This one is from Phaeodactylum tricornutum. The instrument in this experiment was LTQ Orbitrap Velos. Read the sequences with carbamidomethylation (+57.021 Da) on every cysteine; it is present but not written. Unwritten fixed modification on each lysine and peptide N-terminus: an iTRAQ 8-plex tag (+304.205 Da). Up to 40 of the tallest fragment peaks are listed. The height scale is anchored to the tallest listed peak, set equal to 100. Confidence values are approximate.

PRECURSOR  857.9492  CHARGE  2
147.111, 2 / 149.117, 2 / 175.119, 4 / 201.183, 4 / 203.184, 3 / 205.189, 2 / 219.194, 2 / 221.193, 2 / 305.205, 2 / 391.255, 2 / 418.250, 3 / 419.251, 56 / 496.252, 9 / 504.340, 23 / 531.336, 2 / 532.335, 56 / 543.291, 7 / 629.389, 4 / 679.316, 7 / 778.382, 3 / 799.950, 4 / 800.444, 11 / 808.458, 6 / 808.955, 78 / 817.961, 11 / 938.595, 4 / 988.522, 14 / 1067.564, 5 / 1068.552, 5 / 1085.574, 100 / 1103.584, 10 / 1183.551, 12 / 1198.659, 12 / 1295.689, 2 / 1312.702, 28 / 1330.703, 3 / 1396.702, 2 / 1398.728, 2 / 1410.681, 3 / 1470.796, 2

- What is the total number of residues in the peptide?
  Number of residues: 13.

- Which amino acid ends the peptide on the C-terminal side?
  Arginine, R.

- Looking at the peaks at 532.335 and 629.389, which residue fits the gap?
  Here the gap is 97.054, a match for proline (P) with its residue mass of 97.053.

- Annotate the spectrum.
  y1 (175.119) | y4 (496.252) | y11 (1183.551) | b1 (419.251) | b2 (532.335) | b3 (629.389) | b6 (938.595) | y7-98 (679.316) | y8-98 (778.382) | y10-98 (988.522) | y11-98 (1085.574) | y11-98^2 (543.291) | y12-98 (1198.659) | a1 (391.255) | a2 (504.340) | prec-98^2 (808.955)

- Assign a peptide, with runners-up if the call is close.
  NIPPLVGGS(+79.97)YASR
Assignment confidence: 0.95
Lower-ranked matches: NIPPLVGGSYAS(+79.97)R (0.05)

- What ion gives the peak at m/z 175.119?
  The annotation at m/z 175.119 is y1, which stands for the last residue (R), charge 1+.

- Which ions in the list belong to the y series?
  y1, y4 and y11.